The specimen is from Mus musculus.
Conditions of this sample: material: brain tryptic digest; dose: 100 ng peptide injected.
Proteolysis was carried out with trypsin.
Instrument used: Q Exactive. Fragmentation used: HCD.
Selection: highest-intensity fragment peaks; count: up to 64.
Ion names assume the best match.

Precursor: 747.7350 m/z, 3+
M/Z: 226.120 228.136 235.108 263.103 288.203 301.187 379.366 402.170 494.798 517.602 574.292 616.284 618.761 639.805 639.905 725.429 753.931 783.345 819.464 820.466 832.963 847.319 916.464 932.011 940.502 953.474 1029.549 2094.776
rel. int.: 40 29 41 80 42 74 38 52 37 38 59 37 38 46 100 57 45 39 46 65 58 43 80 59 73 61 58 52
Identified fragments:
- 574.292: y5
- 953.474: y8 +EHI
- 753.931: y13++
- 832.963: y15++ +SA
- 940.502: y17++ +NT
- 263.103: b2 +FD
- 235.108: a2
Proposed sequence: FDVNTSAVQ[+0.9840]VLIEHIGNLDR (70%); FDVNTSAVQVLIEHIGNLDR at M+1 (5%)
The extra dalton could be deamidation or an isotope peak.
Observed mass: 2240.183 Da